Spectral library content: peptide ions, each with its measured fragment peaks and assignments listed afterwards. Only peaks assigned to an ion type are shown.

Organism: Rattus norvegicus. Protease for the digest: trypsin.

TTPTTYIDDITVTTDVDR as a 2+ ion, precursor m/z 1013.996
175.1190 / 99 y1; 282.1447 / 100 b3-H2O; 300.1553 / 22 b3; 389.2138 / 72 y3; 463.2178 / 22 internal PTTY
706.3329 / 50 y6; 906.4490 / 59 y8; 1019.5298 / 45 y9; 1134.5574 / 46 y10; 1249.5909 / 93 y11
1362.6610 / 45 y12; 1363.6746 / 50 y12 iso1; 1525.7173 / 37 y13
Estimated probability: 95%

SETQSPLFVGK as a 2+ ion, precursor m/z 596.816
101.0714 / 16 immonium Q; 102.0554 / 23 immonium E; 120.0809 / 26 immonium F; 129.1023 / 55 y1-H2O; 130.0865 / 20 y1-NH3
147.1128 / 24 y1; 186.1236 / 19 y2-H2O; 187.1075 / 11 y2-NH3; 189.0870 / 100 a2; 204.1343 / 88 y2
217.0819 / 80 b2; 298.1760 / 24 internal SPL; 300.1190 / 13 b3-H2O; 303.2025 / 46 y3; 317.1452 / 16 internal TQS
318.1291 / 9 b3; 358.2122 / 36 internal PLF; 417.2492 / 9 internal LFVG; 445.2448 / 19 internal SPLF; 450.2701 / 32 y4
457.2804 / 12 internal PLFV; 660.4073 / 39 y6; 747.4401 / 28 y7
Estimated probability: 99%

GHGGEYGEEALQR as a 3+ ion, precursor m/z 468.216
101.0713 / 14 immonium Q; 102.0554 / 89 immonium E; 110.0716 / 64 immonium H; 136.0758 / 100 immonium Y; 158.0926 / 9 y1-NH3
159.0764 / 11 internal GE-CO; 167.0927 / 19 a2; 173.0920 / 6 internal EA-CO; 175.1190 / 71 y1; 187.0713 / 26 internal GE
195.0878 / 41 b2; 201.0871 / 6 internal EA; 234.0983 / 6 b3-H2O; 242.1498 / 11 internal LQ; 252.1089 / 19 b3
286.1510 / 28 y2-NH3; 303.1775 / 40 y2; 309.1308 / 9 b4; 399.2350 / 7 y3-NH3; 410.1792 / 9 a5
416.2616 / 40 y3; 438.1734 / 24 b5; 487.2989 / 61 y4; 573.2406 / 6 a6; 583.2261 / 6 b6-H2O
598.3301 / 14 y5-H2O; 601.2375 / 12 b6; 616.3412 / 40 y5; 640.2474 / 8 b7-H2O; 658.2573 / 18 b7
745.3839 / 7 y6; 787.2987 / 11 b8; 802.4031 / 7 y7
Estimated probability: 99%